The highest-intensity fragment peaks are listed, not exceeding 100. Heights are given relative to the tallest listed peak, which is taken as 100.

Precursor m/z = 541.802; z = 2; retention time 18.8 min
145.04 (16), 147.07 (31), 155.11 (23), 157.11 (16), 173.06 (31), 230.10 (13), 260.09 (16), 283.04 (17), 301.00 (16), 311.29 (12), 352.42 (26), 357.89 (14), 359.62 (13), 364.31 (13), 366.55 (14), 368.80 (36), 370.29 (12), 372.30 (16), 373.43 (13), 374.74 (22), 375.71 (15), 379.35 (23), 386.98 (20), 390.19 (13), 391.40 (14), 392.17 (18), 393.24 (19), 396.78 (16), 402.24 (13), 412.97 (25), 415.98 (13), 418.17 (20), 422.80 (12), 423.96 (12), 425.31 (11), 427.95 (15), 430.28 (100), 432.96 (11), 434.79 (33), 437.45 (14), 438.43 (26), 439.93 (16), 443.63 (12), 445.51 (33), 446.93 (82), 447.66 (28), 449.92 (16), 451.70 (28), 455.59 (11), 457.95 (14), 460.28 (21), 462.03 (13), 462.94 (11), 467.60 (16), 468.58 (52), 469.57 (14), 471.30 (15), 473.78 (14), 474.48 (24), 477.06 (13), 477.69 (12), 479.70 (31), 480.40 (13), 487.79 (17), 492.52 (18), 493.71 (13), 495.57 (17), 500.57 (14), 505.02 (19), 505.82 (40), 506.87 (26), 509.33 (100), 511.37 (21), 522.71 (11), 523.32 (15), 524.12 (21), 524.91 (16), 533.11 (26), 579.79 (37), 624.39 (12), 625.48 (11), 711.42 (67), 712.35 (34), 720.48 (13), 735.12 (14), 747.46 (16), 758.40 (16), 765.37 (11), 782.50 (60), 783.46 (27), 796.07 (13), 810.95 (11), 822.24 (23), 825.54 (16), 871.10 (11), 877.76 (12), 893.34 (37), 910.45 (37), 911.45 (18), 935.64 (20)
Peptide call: ATQASLNHIK
Confidence: secure, 99%
PTMs: none | Chemical formula: C46H79N15O15 | Bond coverage: 7 of 9 | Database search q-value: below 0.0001 | From protein: Endoribonuclease L-PSP (HMPREF0389_00588, D6GSN0) | Protein positions: 49-58 | Protein's organism: Filifactor alocis
Marked peaks: 145.04 a(2), 147.07 y(1), 155.11 b(2)-H2O, 173.06 b(2), 260.09 y(2), 283.04 b(3)-H2O, 372.30 b(4), 511.37 y(4), 624.39 y(5), 711.42 y(6), 712.35 y(6) 13C, 765.37 y(7)-NH3, 782.50 y(7), 783.46 y(7) 13C, 910.45 y(8), 911.45 y(8) 13C

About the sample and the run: Sample origin: Filifactor alocis. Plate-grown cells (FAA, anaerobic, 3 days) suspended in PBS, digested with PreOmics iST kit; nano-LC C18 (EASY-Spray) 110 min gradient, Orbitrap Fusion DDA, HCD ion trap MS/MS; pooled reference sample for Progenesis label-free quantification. The sample: material: cells; medium: fastidious anaerobe agar; time: 3 days; extract: tryptic digest (PreOmics iST). Enzyme: trypsin. Fragment spectra were generated by HCD and measured on Orbitrap Fusion. Fragment masses are of low resolution, good to about 0.5 m/z.